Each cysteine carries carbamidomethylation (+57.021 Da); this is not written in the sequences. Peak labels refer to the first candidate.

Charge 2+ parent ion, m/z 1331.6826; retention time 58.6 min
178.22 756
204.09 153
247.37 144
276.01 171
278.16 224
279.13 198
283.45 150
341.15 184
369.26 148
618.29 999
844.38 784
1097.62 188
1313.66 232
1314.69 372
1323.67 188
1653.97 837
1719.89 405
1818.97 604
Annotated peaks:
278.16,y2
618.29,y5
844.38,y7
369.26,b3
1719.89,b16
1818.97,b17
341.15,int PQD
Proposed peptides:
- VLRPQVTAVAQQNQGEVPEPQDMK [possible, 60%]
Observed mass: 2661.351 Da

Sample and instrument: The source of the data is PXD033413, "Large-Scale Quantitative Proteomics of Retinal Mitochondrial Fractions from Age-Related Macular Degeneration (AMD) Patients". The biological source of the sample is Homo sapiens. Sample conditions: material: retinal pigment epithelium, organelle-enriched fraction; clinical group: early AMD (Minnesota Grading System stage 2). The protease used was trypsin. MS/MS acquired on Orbitrap Fusion Lumos.